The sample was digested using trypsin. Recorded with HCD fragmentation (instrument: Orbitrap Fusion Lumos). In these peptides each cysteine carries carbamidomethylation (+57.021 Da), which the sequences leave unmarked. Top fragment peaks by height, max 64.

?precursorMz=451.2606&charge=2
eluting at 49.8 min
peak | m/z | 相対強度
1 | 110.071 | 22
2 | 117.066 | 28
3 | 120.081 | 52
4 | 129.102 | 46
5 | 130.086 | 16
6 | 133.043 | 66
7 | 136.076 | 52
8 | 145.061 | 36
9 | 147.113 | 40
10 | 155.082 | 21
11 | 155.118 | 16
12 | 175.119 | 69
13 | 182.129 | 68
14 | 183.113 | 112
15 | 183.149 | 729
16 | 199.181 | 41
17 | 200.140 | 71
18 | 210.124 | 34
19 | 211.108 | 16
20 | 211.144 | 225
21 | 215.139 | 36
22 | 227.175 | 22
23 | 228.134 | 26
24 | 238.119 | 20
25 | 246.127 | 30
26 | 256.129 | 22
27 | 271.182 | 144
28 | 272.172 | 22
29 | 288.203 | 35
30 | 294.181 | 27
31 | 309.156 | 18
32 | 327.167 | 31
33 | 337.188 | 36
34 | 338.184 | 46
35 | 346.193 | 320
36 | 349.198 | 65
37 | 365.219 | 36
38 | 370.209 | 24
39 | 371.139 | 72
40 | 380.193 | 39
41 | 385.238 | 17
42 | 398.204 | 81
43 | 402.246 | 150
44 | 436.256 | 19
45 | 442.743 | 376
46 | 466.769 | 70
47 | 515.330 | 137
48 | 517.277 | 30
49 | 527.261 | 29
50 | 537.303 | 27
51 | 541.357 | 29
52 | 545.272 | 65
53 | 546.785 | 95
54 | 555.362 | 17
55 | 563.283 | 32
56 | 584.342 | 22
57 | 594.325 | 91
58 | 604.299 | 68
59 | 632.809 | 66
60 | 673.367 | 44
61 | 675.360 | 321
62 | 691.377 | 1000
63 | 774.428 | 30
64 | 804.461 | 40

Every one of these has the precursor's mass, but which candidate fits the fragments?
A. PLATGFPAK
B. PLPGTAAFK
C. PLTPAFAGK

Option B, PLPGTAAFK. Matched b and y ions by option: 5 for A, 10 for B and 5 for C.

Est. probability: 99%
Identified fragments: 120.081 [immonium F] | 129.102 [y1-H2O] | 130.086 [y1-NH3] | 147.113 [y1] | 155.082 [PG internal] | 183.149 [a2] | 211.144 [b2] | 238.119 [PGT-H2O internal] | 256.129 [PGT internal] | 294.181 [y2] | 327.167 [PGTA internal] | 337.188 [y7-H2O++] | 346.193 [y7++] | 365.219 [b4] | 398.204 [PGTAA internal] | 436.256 [y4] | 537.303 [b6] | 545.272 [PGTAAF internal] | 594.325 [y6] | 673.367 [y7-H2O] | 691.377 [y7] | 804.461 [y8]